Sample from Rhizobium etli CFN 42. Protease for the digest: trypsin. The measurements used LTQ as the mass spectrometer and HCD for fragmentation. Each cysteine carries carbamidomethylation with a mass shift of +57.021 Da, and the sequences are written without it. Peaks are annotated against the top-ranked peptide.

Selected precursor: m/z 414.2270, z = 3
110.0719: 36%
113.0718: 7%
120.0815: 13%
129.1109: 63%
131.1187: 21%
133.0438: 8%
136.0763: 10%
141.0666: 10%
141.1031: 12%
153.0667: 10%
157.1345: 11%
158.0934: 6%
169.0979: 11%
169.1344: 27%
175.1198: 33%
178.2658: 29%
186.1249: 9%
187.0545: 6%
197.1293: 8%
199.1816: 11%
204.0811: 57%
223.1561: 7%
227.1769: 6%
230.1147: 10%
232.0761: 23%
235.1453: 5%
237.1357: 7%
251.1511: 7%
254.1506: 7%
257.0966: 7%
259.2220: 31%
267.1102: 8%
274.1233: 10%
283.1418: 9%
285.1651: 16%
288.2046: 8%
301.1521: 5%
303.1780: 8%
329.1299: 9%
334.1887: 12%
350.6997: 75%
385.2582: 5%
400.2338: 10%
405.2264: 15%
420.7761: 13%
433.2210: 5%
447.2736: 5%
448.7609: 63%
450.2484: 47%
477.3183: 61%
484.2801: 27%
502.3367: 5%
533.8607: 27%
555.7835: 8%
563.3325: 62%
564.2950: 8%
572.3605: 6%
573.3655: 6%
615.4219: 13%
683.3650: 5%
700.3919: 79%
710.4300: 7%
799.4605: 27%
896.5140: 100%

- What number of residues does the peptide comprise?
  10 residues in total.

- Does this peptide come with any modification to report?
  No, none to report.

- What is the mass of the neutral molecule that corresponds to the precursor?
  1239.659 Da, which is the difference m/z − 1.00728 multiplied by 3.

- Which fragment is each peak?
  m/z 175.12: y1 +R
m/z 303.18: y2 +Q
m/z 450.25: y3 +F
m/z 563.33: y4 +I
m/z 700.39: y5 +H
m/z 350.70: y5²⁺
m/z 799.46: y6 +V
m/z 400.23: y6²⁺
m/z 896.51: y7 +P
m/z 448.76: y7²⁺
m/z 484.28: y8²⁺ +A
m/z 564.30: y9²⁺ +C
m/z 274.12: b2 +IC
m/z 158.09: y1-NH3
m/z 433.22: y3-NH3
m/z 683.37: y5-NH3
m/z 555.78: y9-NH3²⁺
m/z 141.10: internal AP-CO
m/z 169.10: internal AP
m/z 169.13: internal PV-CO
m/z 197.13: internal PV
m/z 204.08: internal CA-CO
m/z 223.16: internal HI-CO
m/z 232.08: internal CA
m/z 237.14: internal VH
m/z 251.15: internal HI
m/z 329.13: internal CAP
m/z 334.19: internal PVH
m/z 405.23: internal APVH
m/z 447.27: internal PVHI
m/z 110.07: H immonium
m/z 120.08: F immonium
m/z 133.04: C(cam) immonium

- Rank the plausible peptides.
  ICAPVHIFQR
Certainty: almost certain, 99%